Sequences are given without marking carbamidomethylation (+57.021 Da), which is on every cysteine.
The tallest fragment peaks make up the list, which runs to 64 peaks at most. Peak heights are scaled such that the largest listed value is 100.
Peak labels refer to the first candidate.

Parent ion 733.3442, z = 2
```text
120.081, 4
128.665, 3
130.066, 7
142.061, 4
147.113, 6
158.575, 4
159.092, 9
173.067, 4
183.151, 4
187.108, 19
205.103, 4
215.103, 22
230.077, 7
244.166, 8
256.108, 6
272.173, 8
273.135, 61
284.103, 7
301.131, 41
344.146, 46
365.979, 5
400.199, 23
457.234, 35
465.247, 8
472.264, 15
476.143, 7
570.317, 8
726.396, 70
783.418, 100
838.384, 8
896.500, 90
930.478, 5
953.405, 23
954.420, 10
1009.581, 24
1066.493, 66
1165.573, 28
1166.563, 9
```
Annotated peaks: 147.113 (y_1) | 838.384 (y_7) | 953.405 (y_8) | 1066.493 (y_9) | 1165.573 (y_10) | 301.131 (b_2) | 400.199 (b_3) | 284.103 (b_2-NH3) | 273.135 (a_2) | 476.143 (internal DMND) | 159.092 (immonium W)
Best hit: NWVIDMNDMTVK
Confidence: high, 90%
Other candidates: n/a
Mods: none
Calculated monoisotopic mass: 1464.6741 Da
Bond coverage: 5 of 11
Observed mass: 1464.674 Da
Order not shown by the fragments: N1-W2, M6-V11

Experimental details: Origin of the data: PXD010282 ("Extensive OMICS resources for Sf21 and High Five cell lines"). Species listed for the study: Spodoptera frugiperda and Trichoplusia ni. Experimental condition: strain: High Five; material: cells; extract: tryptic peptides, high pH reversed-phase prefractionated; method: MaxQuant Andromeda peak list, HCD FTMS. enzyme=trypsin. Fragment peaks have been charge-reduced to 1+ wherever their charge could be determined.